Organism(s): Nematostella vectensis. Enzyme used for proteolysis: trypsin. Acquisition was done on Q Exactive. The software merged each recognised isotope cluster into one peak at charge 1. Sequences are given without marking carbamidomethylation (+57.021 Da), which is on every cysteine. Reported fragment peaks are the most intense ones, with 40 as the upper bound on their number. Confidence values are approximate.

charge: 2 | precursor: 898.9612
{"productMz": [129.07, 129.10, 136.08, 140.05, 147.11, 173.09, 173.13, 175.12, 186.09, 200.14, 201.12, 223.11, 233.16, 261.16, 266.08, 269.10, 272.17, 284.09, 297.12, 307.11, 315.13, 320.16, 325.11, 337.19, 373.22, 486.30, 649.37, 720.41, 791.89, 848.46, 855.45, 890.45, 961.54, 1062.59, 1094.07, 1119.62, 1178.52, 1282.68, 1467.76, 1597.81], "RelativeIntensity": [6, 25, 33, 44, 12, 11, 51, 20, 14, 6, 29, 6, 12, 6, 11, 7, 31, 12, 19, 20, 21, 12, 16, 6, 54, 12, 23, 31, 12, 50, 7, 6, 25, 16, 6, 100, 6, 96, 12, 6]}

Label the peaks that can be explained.
175.12 is y_1 +R; 272.17 is y_2 +P; 373.22 is y_3 +T; 486.30 is y_4 +I; 649.37 is y_5 +Y; 720.41 is y_6 +A; 848.46 is y_7 +Q; 961.54 is y_8 +L; 1062.59 is y_9 +T; 1119.62 is y_10 +G; 1282.68 is y_11 +Y; 1467.76 is y_13 +GQ; 855.45 is y_15++ +IE; 201.12 is b_2 +SI; 173.13 is a_2; 890.45 is p-NH3++; 186.09 is internal-GQ; 297.12 is internal-EGQ-H2O; 315.13 is internal-EGQ; 136.08 is imm. Y

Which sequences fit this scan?
SIEGQYGTLQAYITPR (confidence 99%)